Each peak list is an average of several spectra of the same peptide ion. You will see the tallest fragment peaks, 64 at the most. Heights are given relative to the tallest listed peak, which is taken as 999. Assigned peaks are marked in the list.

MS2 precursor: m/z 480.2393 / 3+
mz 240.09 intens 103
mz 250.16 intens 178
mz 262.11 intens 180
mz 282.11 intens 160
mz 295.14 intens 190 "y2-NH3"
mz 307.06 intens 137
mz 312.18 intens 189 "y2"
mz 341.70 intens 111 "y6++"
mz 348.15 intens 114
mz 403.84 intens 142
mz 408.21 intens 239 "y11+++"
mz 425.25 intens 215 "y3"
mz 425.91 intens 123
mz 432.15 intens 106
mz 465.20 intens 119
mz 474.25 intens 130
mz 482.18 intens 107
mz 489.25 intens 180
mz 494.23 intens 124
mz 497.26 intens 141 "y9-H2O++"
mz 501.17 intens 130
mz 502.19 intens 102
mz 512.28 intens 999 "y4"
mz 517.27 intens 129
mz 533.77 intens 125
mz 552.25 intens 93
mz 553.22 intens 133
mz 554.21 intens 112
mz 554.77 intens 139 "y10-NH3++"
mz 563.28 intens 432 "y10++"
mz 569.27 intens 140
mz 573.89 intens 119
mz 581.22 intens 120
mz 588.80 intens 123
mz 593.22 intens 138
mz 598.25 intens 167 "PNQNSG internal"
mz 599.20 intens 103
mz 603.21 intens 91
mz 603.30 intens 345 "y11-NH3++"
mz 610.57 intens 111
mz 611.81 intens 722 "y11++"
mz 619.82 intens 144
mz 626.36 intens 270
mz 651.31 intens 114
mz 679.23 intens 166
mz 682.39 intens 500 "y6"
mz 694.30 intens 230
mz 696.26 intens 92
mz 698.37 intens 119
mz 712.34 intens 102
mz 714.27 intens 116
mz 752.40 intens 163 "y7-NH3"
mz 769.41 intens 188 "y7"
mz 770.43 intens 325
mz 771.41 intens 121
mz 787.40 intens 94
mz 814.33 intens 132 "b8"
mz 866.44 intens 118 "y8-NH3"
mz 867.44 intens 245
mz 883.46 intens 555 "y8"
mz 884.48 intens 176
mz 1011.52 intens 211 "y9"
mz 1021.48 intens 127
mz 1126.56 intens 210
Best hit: TDPNQNSGISIHR (confident)
Calculated mass: 1437.6961 Da | Stretches of unproven order: T1-D2, H12-R13

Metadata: Organism(s): Zea mays. The data were collected using CID fragmentation.